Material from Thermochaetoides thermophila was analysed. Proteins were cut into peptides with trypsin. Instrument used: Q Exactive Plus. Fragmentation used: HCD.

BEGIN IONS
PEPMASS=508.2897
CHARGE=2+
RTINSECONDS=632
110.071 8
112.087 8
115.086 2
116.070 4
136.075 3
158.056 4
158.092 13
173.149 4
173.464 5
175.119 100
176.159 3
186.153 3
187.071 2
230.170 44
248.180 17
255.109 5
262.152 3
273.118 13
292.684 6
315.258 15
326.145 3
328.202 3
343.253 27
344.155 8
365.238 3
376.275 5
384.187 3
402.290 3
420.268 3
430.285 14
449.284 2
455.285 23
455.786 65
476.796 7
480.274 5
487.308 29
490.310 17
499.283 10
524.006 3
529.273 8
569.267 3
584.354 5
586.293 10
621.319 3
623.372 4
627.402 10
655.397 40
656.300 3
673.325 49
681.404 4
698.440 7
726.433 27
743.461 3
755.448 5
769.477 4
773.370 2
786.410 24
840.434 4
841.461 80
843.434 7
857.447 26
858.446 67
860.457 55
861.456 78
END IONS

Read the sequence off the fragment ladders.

For precursor m/z 508.2897 and charge 2+: neutral mass 1014.565 Da.

Stepping through the y ions from the C-terminus, beginning from water plus a proton (19.018):
y1 175.119: +156.101 = R
y(n) 529.273: +354.154 = a gap (residues unknown)
y(n) 586.293: +57.020 = G
y(n) 673.325: +87.032 = S
Last y ion to whole peptide (MH+): 342.25 = L/I with the terminal +229.16

b ions: N-terminus first, starting mass one proton (1.007):
b1 343.253: +342.246 = L/I with the terminal +229.16
b2 430.285: +87.032 = S
b3 487.308: +57.023 = G
b4 584.354: +97.046 = P
b5 655.397: +71.043 = A
b6 726.433: +71.036 = A
b7 841.461: +115.028 = D
Mass difference, last b ion to MH+ minus H2O: 156.10 = R

So the match is (+229.16)-LSGPAADR, and its mass works out to 1014.566 Da. The ladders do not distinguish L from I.

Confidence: almost certain, 99%
Fragment ions: 175.119 y1 | 841.461 b7 | 673.325 y7 | 230.170 intact tag | 655.397 b5 | 487.308 b3 | 343.253 b1 | 726.433 b6 | 315.258 a1 | 430.285 b2 | 273.118 y2-NH3 | 158.092 y1-NH3 | 499.283 parent-H2O²⁺ | 586.293 y6 | 627.402 a5 | 112.087 imm. R-NH3 | 529.273 y5 | 344.155 y3-NH3 | 698.440 a6 | 584.354 b4 | 569.267 y6-NH3 | 656.300 y7-NH3 | 402.290 a2 | 187.071 int AD